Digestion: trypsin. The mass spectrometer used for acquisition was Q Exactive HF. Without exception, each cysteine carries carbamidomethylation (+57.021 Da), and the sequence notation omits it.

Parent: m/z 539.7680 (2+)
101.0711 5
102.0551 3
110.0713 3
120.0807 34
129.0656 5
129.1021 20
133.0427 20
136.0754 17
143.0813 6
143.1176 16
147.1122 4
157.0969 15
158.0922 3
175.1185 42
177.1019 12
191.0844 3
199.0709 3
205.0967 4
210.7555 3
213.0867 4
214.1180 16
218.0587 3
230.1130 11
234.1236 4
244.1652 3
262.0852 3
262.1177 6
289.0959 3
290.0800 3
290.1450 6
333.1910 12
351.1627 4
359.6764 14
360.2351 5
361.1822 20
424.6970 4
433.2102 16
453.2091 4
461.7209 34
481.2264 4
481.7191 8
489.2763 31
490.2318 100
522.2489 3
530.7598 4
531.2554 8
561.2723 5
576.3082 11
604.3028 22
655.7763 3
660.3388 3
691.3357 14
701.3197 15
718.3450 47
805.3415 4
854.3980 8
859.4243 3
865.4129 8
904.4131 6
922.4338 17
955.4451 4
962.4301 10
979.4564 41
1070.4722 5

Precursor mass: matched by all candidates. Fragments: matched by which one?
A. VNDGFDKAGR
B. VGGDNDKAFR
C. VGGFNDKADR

Option C, VGGFNDKADR. Compare the matched b and y ions: 7 for A, 10 for B and 16 for C.

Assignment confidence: firm, 99%
Interpreted peaks: y9++ 490.2318, b7+ 718.3450, y1+ 175.1185, y9+ 979.4564, immonium F 120.0807, y8++ 461.7209, y4+ 489.2763, y5+ 604.3028, a2+ 129.1021, b4+ 361.1822, y8+ 922.4338, b3+ 214.1180, y7++ 433.2102, b7-NH3+ 701.3197, b2+ 157.0969, b7++ 359.6764, a4+ 333.1910, internal GF-CO 177.1019, y9-NH3+ 962.4301, y7+ 865.4129, y9-NH3++ 481.7191, precursor-NH3++ 531.2554, internal FN 262.1177, y2+ 290.1450, b9+ 904.4131, internal GF 205.0967, precursor-H2O++ 530.7598, b7-NH3++ 351.1627, y7-NH3++ 424.6970, internal FN-CO 234.1236, y8-NH3++ 453.2091, y9-H2O++ 481.2264, y1-NH3+ 158.0922
Likely co-fragmented peptide: AGCEEDTYDSEGKR, 3+, precursor 539.55. Ions: b2+ 129.0656, b3+ 289.0959, y3+ 360.2351, y5+ 576.3082, y6+ 691.3357, y7+ 854.3980, y8+ 955.4451, y9+ 1070.4722